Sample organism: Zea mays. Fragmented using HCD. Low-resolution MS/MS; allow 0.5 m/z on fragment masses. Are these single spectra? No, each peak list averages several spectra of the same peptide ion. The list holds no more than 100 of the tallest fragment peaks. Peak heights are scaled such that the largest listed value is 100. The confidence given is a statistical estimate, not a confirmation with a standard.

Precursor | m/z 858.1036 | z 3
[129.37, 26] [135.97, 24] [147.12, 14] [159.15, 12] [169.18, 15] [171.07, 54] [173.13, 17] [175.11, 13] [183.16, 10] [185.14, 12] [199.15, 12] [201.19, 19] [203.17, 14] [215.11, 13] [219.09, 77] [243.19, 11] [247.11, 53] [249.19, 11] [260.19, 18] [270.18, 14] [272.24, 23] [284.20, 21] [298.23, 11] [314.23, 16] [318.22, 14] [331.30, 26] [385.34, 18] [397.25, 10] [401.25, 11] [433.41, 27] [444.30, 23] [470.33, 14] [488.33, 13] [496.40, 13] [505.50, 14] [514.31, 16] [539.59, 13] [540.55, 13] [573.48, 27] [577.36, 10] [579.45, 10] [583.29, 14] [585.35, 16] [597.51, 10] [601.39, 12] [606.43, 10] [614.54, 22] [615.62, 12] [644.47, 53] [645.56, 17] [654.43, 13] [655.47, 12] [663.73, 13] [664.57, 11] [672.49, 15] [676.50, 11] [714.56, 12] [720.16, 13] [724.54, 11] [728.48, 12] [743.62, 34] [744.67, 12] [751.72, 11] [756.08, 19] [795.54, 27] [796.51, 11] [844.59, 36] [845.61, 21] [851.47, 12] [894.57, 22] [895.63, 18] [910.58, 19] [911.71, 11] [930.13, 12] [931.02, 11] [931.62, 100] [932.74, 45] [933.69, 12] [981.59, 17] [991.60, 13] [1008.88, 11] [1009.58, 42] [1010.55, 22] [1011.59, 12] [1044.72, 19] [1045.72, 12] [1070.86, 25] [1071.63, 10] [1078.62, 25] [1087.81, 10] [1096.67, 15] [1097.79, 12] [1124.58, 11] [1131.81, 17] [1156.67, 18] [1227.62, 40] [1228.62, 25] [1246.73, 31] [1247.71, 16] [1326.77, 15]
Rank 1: DMADPAIHGTFAVDSLSTVAEIALK (firm, 99%)
Formula: C113H182N28O38S
Monoisotopic mass: 2571.2891 Da
Bond coverage: 21 of 24
Labelled peaks:
  147.12 y1
  219.09 a2
  243.19 y2-NH3
  247.11 b2
  260.19 y2
  314.23 y3-NH3
  318.22 b3
  331.30 y3
  444.30 y4
  505.50 b10++
  573.48 y5
  583.29 b6-H2O
  601.39 b6
  614.54 b12++
  644.47 y6
  645.56 y6 M+1
  743.62 y7
  744.67 y7 M+1
  756.08 b15-H2O++
  844.59 y8
  845.61 y8 M+1
  851.47 b8
  930.13 y18++
  931.62 y9
  932.74 y9 M+1
  991.60 b20-H2O++ or b10-H2O
  1009.58 b10
  1010.55 b10 M+1
  1044.72 y10
  1045.72 y10 M+1
  1070.86 y21++
  1131.81 y11
  1156.67 b11
  1227.62 b12
  1228.62 b12 M+1
  1246.73 y12
  1247.71 y12 M+1
  1326.77 b13